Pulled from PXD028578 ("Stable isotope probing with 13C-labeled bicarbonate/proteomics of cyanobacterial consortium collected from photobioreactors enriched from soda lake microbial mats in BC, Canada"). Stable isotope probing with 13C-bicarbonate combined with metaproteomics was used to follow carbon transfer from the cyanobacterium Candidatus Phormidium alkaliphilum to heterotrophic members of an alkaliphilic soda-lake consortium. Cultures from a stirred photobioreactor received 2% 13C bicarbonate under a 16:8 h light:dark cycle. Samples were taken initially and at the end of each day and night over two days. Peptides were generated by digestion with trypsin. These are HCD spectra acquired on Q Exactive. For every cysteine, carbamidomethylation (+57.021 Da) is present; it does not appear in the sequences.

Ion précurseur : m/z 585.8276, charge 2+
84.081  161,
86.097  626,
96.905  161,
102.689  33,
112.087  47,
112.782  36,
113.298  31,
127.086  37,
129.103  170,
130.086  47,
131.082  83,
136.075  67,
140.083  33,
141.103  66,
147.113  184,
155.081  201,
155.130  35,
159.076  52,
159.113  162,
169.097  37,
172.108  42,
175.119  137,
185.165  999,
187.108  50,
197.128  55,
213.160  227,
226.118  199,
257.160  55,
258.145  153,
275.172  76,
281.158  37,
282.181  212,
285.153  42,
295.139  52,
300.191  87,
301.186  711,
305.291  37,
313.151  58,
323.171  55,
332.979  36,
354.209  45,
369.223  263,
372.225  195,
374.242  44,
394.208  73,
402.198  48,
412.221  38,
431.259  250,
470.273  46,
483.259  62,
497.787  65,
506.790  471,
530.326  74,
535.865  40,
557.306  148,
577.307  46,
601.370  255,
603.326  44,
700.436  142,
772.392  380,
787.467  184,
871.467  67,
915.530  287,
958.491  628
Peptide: VISVNTSTPPR [0.99]
Molecular formula: C50H87N15O17
Precursor error: +0.2 ppm
Intensity explained: 44%
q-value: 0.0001
Neutral mass: 1169.641 Da
Annotated peaks: 185.17 is a2; 958.49 is y9; 86.10 is imm. L/I; 772.39 is y7; 369.22 is y3; 213.16 is b2; 282.18 is b3-H2O; 159.11 is internal SV-CO; 557.31 is y5; 175.12 is y1; 300.19 is b3; 871.47 is y8; 187.11 is internal SV; 402.20 is internal SVNT; 112.09 is imm. R-NH3; 577.31 is p-NH3²⁺; 470.27 is y4; 169.10 is internal SV-H2O